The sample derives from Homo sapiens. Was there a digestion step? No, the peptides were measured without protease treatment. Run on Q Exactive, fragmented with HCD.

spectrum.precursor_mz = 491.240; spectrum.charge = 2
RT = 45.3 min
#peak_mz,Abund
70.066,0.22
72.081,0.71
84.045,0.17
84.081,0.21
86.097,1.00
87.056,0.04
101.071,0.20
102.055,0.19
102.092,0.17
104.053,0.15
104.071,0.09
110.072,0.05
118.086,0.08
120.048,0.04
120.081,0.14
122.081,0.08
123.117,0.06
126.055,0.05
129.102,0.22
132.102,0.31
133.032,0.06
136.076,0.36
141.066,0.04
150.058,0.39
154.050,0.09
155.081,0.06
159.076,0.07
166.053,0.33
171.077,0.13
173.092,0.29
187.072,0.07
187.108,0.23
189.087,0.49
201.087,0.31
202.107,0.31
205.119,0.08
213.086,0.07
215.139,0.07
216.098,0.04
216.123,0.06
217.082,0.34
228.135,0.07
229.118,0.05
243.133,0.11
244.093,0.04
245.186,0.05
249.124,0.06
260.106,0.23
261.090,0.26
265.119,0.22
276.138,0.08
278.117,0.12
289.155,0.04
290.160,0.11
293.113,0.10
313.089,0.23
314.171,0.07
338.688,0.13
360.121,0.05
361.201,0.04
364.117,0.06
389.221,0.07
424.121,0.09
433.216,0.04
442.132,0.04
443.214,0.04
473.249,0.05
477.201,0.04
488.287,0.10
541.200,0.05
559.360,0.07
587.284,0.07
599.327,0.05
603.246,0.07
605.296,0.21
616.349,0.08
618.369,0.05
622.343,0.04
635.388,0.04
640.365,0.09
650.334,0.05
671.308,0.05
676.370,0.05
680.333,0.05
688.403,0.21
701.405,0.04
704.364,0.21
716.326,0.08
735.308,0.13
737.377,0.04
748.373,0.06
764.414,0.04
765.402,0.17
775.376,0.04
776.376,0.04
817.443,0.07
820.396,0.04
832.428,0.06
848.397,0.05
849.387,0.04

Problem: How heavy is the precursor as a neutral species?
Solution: Taking the proton mass 1.00728 off the m/z and then multiplying by 2 gives 980.465 Da.

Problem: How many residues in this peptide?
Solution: It contains 8 residues.

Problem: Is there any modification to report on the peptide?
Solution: Reportable modification: yes; oxidation on M3.

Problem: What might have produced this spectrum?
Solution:
1. SEM(+15.99)KLVQM, 0.99

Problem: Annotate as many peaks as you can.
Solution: 72.081: imm V, 84.045: imm E-H2O, 84.081: imm K-NH3, 86.097: imm L/I, 101.071: imm Q, 102.055: imm E, 104.053: imm M, 150.058: y1, 189.087: a2, 217.082: b2, 260.106: y2-H2O, 261.090: y2-NH3, 278.117: y2, 364.117: b3, 389.221: internal M(+15.99)KL, 488.287: internal M(+15.99)KLV, 587.284: b5-H2O, 605.296: b5, 618.369: y5, 640.365: b6-CH4SO, 676.370: a6, 701.405: y6-CH4SO, 704.364: b6, 748.373: y6-NH3, 765.402: y6, 832.428: b7

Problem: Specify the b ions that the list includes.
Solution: b2, b3, b5, b6 and b7.